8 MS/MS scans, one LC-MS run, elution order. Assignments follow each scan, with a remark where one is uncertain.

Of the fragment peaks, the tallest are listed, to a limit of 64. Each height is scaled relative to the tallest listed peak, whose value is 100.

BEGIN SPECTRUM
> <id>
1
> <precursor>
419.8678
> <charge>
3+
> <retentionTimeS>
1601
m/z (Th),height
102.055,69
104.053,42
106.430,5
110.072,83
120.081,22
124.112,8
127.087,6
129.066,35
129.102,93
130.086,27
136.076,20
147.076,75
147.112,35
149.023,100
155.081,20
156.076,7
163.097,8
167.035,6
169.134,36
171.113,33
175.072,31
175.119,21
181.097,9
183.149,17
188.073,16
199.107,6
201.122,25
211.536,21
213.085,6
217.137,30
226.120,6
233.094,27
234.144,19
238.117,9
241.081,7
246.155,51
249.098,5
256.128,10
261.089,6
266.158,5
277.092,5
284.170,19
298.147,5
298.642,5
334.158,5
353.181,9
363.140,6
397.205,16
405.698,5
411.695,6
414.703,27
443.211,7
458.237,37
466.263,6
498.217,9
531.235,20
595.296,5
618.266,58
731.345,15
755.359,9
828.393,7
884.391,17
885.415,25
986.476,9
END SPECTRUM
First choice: SSPTGPLSSC(cam)HK
Match confidence: 0.99
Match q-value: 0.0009
What each peak is:
- y1, 147.112
- y2, 284.170
- y4, 531.235
- y5, 618.266
- y6, 731.345
- y7, 828.393
- y7++, 414.703
- y8, 885.415
- y8++, 443.211
- y9, 986.476
- b2, 175.072
- y1-H2O, 129.102
- y1-NH3, 130.086
- y2-H2O, 266.158
- y7-H2O++, 405.698
- a2, 147.076
- int PTG-H2O, 238.117
- int PTG, 256.128
- int PTGP, 353.181
- int PTGPL, 466.263
- Imm-H, 110.072

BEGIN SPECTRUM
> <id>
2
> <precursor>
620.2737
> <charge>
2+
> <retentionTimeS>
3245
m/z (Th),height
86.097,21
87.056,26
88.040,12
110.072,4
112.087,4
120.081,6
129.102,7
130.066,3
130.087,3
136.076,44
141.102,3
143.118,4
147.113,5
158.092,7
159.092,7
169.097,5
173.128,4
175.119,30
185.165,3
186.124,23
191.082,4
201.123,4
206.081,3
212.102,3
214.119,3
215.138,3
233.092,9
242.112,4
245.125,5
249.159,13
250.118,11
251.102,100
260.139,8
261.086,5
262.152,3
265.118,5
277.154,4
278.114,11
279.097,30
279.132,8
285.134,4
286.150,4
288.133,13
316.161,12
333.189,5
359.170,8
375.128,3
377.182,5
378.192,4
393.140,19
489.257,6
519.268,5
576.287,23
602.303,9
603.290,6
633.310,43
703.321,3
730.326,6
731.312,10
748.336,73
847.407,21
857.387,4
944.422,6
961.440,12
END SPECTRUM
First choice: DYNVN(deam)GSWGAR
Match confidence: 0.99
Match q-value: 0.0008
What each peak is:
- y1, 175.119
- y4, 489.257
- y5, 576.287
- y6, 633.310
- y7, 748.336
- y8, 847.407
- y9, 961.440
- b2, 279.097
- b3, 393.140
- y1-NH3, 158.092
- y3-NH3, 286.150
- y7-H2O, 730.326
- y7-NH3, 731.312
- y9-NH3, 944.422
- b2-H2O, 261.086
- b3-H2O, 375.128
- a1, 88.040
- a2, 251.102
- int NV-CO, 186.124
- int NV, 214.119
- int YN-CO, 250.118
- int YN, 278.114
- int YNV, 377.182
- Imm-N, 87.056
- Imm-R-NH3, 112.087
- Imm-Y, 136.076
- Imm-W, 159.092

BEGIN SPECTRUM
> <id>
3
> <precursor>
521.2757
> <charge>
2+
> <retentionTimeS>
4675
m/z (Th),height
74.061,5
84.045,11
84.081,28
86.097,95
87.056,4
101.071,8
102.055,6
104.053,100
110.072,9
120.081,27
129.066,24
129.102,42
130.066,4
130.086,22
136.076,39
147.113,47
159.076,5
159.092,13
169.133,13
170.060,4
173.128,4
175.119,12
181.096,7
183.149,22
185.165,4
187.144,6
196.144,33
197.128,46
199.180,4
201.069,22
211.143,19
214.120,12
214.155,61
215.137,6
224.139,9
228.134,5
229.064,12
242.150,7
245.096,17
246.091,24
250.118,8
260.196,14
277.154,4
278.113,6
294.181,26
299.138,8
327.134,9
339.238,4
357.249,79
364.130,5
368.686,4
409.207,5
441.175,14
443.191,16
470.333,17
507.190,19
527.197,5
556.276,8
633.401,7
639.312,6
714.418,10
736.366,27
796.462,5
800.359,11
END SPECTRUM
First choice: MNYYLPLK
Match confidence: 0.99
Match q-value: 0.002
What each peak is:
- y1, 147.113
- y2, 260.196
- y3, 357.249
- y4, 470.333
- y5, 633.401
- y6, 796.462
- b2, 246.091
- y1-H2O, 129.102
- y1-NH3, 130.086
- y3-H2O, 339.238
- b2-NH3, 229.064
- int LP-CO, 183.149
- int LP, 211.143
- int NY-CO, 250.118
- int YL, 277.154
- int NY, 278.113
- int YY-CO, 299.138
- int YY, 327.134
- int NYY, 441.175
- Imm-K-NH3, 84.081
- Imm-L/I, 86.097
- Imm-N, 87.056
- Imm-M, 104.053
- Imm-Y, 136.076

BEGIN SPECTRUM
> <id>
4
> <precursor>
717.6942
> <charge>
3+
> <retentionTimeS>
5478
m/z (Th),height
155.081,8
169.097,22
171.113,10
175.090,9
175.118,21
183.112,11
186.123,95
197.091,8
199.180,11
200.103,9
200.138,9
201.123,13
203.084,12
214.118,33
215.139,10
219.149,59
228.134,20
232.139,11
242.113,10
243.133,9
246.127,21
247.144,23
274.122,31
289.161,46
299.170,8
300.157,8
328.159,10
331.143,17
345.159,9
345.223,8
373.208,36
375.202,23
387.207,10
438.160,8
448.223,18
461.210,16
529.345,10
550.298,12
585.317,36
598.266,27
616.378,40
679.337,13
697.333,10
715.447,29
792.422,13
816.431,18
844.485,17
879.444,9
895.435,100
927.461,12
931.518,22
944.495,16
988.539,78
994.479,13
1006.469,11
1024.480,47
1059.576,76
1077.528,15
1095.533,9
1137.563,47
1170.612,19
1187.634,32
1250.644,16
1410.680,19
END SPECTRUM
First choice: NVGGIEGLC(cam)IIEPTVHGDNR via the M+1 peak
Match confidence: 0.99
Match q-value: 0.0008
What each peak is:
- y1, 175.118
- y2, 289.161
- y4, 461.210
- y5, 598.266
- y6, 697.333
- y8, 895.435
- y8++, 448.223
- y9, 1024.480
- y10, 1137.563
- y11, 1250.644
- y12, 1410.680
- b2, 214.118
- b4, 328.159
- y9-H2O, 1006.469
- b2-NH3, 197.091
- a2, 186.123
- int GGI, 228.134
- int GIE, 300.157
- int GLC(cam), 331.143
- int LC(cam)I, 387.207

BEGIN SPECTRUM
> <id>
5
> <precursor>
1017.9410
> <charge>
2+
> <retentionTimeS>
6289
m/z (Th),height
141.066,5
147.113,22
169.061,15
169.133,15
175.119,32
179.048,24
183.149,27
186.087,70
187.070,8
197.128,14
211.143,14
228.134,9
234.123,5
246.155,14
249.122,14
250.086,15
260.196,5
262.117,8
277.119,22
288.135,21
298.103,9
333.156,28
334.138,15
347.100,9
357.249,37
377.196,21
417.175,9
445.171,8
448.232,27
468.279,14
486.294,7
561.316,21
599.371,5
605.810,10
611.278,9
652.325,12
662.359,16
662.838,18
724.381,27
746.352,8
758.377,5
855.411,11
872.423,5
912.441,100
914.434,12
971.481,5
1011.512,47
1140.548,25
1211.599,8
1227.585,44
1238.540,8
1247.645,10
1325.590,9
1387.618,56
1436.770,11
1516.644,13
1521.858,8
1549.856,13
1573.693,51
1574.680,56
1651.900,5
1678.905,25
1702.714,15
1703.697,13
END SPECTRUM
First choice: ANFQ(deam)GEC(cam)SEVGMYLAMAR
Match confidence: 0.95
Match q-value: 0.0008
What each peak is:
- y1, 175.119
- y2, 246.155
- y3, 377.196
- y4, 448.232
- y5, 561.316
- y6, 724.381
- y7, 855.411
- y8, 912.441
- y9, 1011.512
- y10, 1140.548
- y11, 1227.585
- y12, 1387.618
- y13, 1516.644
- y14, 1573.693
- y15, 1702.714
- b2, 186.087
- b3, 333.156
- b2-NH3, 169.061
- b4-NH3, 445.171
- int Q(deam)G, 187.070
- int NF-CO, 234.123
- int FQ(deam)-CO, 249.122
- int NF, 262.117
- int FQ(deam), 277.119
- int VGM, 288.135
- int FQ(deam)G, 334.138
- int GEC(cam), 347.100

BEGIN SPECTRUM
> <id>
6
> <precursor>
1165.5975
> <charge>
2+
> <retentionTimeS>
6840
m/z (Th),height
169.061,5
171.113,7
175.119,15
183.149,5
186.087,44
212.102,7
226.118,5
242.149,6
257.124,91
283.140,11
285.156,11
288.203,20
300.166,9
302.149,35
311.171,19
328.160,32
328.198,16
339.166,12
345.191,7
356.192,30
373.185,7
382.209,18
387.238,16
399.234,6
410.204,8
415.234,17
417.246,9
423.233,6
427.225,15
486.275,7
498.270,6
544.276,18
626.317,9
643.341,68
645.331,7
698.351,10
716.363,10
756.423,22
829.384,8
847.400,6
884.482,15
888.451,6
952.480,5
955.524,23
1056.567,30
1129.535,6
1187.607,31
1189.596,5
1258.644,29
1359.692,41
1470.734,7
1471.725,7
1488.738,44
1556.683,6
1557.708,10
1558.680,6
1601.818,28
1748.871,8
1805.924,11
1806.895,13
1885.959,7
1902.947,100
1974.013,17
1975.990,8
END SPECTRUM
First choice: ANAVAPGFIETAMTAQLPEEIR via the M+1 peak
Match confidence: 0.99
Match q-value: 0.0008
What each peak is:
- y1, 175.119
- y2, 288.203
- y3, 417.246
- y5, 643.341
- y6, 756.423
- y7, 884.482
- y8, 955.524
- y9, 1056.567
- y10, 1187.607
- y11, 1258.644
- y12, 1359.692
- y13, 1488.738
- y14, 1601.818
- y15, 1748.871
- y17, 1902.947
- y18, 1974.013
- b2, 186.087
- b3, 257.124
- b4, 356.192
- b5, 427.225
- y3-H2O, 399.234
- y5-NH3, 626.317
- y13-H2O, 1470.734
- b2-NH3, 169.061
- b4-NH3, 339.166
- b5-NH3, 410.204
- b10-H2O, 952.480
- a4, 328.198
- int AV, 171.113
- int APG, 226.118
- int QL, 242.149
- int NAV, 285.156
- int PGF, 302.149
- int APGF, 373.185
- int PGFI, 415.234
- int PGFIE, 544.276
- y13-H2O 13C, 1471.725

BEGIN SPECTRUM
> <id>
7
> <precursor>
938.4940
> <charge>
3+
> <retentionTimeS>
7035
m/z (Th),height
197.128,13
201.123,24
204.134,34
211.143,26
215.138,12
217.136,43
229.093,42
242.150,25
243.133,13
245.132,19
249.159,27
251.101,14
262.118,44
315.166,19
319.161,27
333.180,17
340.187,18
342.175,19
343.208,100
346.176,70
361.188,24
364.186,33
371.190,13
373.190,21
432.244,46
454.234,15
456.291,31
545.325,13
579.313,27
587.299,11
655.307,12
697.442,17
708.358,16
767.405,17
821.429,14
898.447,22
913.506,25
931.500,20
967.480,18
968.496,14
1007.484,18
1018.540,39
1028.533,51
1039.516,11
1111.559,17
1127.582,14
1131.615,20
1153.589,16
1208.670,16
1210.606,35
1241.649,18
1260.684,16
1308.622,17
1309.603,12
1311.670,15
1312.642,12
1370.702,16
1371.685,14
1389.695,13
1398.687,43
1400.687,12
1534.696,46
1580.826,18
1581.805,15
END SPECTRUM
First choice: FNVITSSC(cam)IPLPLENVDTDQIIPAR via the M+1 peak
Match confidence: 0.90
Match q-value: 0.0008
What each peak is:
- y3, 343.208
- y4, 456.291
- y6, 697.442
- y8, 913.506
- y9, 1028.533
- y11, 1241.649
- y12, 1370.702
- y14, 1580.826
- b2, 262.118
- b3, 361.188
- b12-H2O, 1311.670
- b12-NH3, 1312.642
- int PLE, 340.187

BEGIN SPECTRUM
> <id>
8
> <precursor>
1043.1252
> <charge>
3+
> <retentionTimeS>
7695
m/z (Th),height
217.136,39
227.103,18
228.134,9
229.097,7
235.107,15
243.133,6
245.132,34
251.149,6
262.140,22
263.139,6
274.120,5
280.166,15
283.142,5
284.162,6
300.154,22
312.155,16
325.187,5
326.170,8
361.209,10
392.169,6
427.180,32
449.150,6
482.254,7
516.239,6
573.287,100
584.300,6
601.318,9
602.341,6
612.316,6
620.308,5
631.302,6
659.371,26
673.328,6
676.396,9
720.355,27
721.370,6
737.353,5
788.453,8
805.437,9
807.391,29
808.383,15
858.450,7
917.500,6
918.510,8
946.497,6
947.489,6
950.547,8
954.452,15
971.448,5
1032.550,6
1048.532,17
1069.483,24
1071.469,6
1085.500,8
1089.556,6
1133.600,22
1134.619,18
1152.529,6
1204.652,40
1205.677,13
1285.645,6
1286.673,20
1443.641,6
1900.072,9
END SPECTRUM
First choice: MLM(ox)PSIFGENLFNDDWMDFSFPDVDK via the M+1 peak
Match confidence: 0.75
Not ruled out: MLMPSIFGENLFNDDWM(ox)DFSFPDVDK via the M+1 peak - 0.15
What each peak is (top candidate):
- y2, 262.140
- y3, 361.209
- y5, 573.287
- y6, 720.355
- y7, 807.391
- y8, 954.452
- y9, 1069.483
- b2, 245.132
- b3, 392.169
- a2, 217.136
- int PDV, 312.155
- int PDVD, 427.180

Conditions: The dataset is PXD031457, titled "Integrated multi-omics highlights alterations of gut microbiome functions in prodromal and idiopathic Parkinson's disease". Multi-omics study (metagenomics, metatranscriptomics, metabolomics and metaproteomics) of fecal microbiomes from people with Parkinson's disease, people with idiopathic REM sleep behaviour disorder (a prodrome of Parkinson's disease) and healthy controls. These runs are label-free metaproteomics of stool samples, aimed at functional differences of the gut microbiome between the groups. The sample: organism: human gut metagenome; material: feces. The sample was digested using trypsin. Acquired on Q Exactive HF.